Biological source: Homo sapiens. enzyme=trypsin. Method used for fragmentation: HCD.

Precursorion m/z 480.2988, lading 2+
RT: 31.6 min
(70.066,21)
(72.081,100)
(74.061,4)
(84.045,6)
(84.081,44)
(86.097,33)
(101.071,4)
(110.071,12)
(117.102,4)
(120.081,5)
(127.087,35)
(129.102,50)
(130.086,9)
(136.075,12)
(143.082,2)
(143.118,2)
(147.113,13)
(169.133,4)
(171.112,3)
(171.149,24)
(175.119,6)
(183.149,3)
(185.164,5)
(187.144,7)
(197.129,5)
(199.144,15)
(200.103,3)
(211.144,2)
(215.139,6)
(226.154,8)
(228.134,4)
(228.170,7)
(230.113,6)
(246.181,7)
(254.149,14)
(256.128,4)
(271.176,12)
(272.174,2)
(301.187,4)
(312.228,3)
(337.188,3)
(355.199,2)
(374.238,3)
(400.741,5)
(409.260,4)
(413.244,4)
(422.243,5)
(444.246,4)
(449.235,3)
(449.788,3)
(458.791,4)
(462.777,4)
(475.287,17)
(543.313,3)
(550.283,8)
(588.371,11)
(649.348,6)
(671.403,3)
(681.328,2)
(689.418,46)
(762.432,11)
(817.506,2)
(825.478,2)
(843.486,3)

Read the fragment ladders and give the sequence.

The precursor, m/z 480.2988 with charge state 2+, has neutral mass 958.583 Da.

y series, read from the C-terminus, starting from water plus a proton (19.018):
y1 147.113: +128.095 = K
y2 246.181: +99.068 = V
y3 374.238: +128.057 = Q
y4 475.287: +101.049 = T
y5 588.371: +113.084 = L/I
y6 689.418: +101.047 = T
y7 817.506: +128.088 = K
Difference between MH+ and the last y ion: 142.08 = tentatively A + A

b series, N-terminal residue first, counted from a proton (1.007):
b ion 143.082: +142.075 = tentatively A + A
b ion 271.176: +128.094 = K

From these steps alone: {142.075}KTLTQVK. Read L as L or I.

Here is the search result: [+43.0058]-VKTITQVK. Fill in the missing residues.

142.075 Da is [+43.0058]-V, whose residues add up to 142.074.
Its calculated mass is 958.581 Da, and the precursor gives 958.583.

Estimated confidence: very strong
Peaks accounted for: y1 +K at 147.113, y2 +V at 246.181, y3 +Q at 374.238, y4 +T at 475.287, y5 +I at 588.371, y6 +T at 689.418, y7 +K at 817.506, y7++ at 409.260, b1 +[+43.0058]-V at 143.082, b2 +K at 271.176, y1-H2O at 129.102, y1-NH3 at 130.086, y2-H2O at 228.170, y6-H2O at 671.403, b2-NH3 at 254.149, b3-NH3 at 355.199, int TI-CO at 187.144, int TI-H2O at 197.129, int TI at 215.139, int QV at 228.134, int TQ at 230.113, int TITQ at 444.246, imm(V) at 72.081, imm(T) at 74.061, imm(Q-NH3) at 84.045, imm(K-NH3) at 84.081, imm(L/I) at 86.097, imm(Q) at 101.071